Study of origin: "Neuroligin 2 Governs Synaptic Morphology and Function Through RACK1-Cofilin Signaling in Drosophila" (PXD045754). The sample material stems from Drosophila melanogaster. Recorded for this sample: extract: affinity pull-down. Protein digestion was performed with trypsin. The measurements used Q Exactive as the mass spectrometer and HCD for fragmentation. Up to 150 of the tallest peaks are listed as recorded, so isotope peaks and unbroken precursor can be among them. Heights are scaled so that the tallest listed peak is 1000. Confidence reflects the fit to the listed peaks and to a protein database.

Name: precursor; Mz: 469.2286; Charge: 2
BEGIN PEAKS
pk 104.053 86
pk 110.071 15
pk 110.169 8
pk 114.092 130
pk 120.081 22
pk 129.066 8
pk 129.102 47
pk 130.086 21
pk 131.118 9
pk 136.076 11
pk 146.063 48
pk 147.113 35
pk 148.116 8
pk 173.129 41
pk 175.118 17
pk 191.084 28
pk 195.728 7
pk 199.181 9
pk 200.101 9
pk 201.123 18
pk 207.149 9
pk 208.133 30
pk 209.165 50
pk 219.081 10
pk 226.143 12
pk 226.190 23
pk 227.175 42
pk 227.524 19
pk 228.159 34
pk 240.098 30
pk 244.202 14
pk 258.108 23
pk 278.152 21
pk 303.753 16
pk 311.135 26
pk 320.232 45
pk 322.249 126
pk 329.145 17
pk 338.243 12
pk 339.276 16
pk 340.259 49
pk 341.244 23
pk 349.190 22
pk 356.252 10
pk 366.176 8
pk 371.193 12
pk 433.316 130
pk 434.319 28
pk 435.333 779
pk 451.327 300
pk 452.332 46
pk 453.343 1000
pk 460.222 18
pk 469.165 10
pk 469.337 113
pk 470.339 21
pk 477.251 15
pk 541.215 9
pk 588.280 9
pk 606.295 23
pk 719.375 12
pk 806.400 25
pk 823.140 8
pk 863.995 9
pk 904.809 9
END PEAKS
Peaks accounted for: 147.113 (y1 +K) | 278.152 (y2 +M) | 349.190 (y3 +A) | 477.251 (y4 +Q) | 606.295 (y5 +E) | 719.375 (y6 +I) | 806.400 (y7 +S) | 219.081 (b2 +MS) | 129.102 (y1-H2O) | 130.086 (y1-NH3) | 588.280 (y5-H2O) | 191.084 (a2) | 460.222 (p-H2O^2) | 104.053 (Imm-M) | 148.116 (y1 M+1)
Match: MSIEQAMK
Match confidence: probable
PTMs: none; Calculated mass: 936.4409 Da; Precursor mass error: +1.9 ppm; Matched intensity: 10%; From protein: Fat body protein 2 (Fbp2, P54398); Taxon: Drosophila melanogaster; Measured neutral mass: 936.443 Da